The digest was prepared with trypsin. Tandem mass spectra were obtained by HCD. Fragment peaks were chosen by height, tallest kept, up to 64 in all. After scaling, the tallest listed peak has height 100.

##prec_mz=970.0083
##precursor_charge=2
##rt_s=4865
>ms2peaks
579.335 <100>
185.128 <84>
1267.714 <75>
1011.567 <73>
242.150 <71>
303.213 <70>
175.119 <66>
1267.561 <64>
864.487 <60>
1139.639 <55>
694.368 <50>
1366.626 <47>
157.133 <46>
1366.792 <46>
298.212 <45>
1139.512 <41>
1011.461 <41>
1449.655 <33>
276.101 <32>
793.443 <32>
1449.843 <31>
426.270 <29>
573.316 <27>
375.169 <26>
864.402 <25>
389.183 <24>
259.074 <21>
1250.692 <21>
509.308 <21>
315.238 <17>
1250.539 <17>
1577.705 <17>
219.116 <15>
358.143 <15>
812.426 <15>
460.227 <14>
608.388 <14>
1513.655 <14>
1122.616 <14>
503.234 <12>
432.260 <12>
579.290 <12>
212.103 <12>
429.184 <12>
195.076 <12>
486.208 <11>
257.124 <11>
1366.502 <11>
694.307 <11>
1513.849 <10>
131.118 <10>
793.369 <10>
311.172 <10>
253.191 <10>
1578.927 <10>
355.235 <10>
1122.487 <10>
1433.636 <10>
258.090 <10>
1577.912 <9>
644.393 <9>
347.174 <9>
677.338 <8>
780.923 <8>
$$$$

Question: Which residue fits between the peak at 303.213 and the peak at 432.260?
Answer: gap=129.047; residue=glutamate (E); residue mass=129.043

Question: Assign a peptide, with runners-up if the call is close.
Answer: ALLQM[Oxidation]VQQFAVDFEKR (confidence 0.99)

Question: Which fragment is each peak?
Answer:
* 185.128 = b2
* 1011.567 = b9-CH4SO
* 303.213 = y2
* 175.119 = y1
* 864.487 = b8-CH4SO
* 157.133 = a2
* 298.212 = b3
* 426.270 = b4
* 375.169 = internal QM[Oxidation]V
* 389.183 = internal LQM[Oxidation]
* 509.308 = b5-CH4SO
* 432.260 = y3
* 355.235 = internal LLQ

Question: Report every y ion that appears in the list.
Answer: y1, y2 and y3.

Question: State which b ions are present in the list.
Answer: b2, b3 and b4.